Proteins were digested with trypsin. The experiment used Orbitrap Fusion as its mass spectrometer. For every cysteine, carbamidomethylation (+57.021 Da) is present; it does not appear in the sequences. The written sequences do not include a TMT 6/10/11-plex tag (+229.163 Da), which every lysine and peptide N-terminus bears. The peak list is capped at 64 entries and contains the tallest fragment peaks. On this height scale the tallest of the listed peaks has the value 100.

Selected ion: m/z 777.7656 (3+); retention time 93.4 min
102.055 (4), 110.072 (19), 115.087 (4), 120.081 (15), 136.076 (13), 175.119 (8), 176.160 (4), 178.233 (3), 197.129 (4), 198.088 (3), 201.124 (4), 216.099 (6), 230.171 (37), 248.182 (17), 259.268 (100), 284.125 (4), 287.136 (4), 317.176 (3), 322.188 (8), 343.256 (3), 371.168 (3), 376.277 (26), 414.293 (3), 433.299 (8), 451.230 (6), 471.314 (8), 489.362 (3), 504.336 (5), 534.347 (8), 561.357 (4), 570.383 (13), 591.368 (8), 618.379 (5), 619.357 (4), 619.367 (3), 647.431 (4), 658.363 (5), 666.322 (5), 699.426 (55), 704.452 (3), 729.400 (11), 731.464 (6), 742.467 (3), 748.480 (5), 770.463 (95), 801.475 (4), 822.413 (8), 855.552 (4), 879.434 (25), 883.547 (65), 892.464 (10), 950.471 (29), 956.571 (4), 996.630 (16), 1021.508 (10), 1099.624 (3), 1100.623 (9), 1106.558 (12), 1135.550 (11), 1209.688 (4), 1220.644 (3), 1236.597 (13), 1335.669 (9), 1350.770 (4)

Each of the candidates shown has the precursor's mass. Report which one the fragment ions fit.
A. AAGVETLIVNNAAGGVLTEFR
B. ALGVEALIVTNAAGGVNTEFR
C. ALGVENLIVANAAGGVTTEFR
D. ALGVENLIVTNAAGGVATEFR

B.

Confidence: 0.98
Peak identities:
* 102.055 = immonium E
* 120.081 = immonium F
* 175.119 = y1
* 198.088 = int(TN-H2O)
* 201.124 = int(VT)
* 216.099 = int(TN)
* 230.171 = cleaved tag
* 287.136 = int(TNA)
* 322.188 = y2
* 414.293 = b2
* 451.230 = y3
* 471.314 = b3
* 570.383 = b4
* 666.322 = y5
* 699.426 = b5
* 742.467 = a6
* 770.463 = b6
* 822.413 = y7
* 855.552 = a7
* 879.434 = y8
* 883.547 = b7
* 950.471 = y9
* 996.630 = b8
* 1021.508 = y10
* 1135.550 = y11
* 1236.597 = y12
* 1335.669 = y13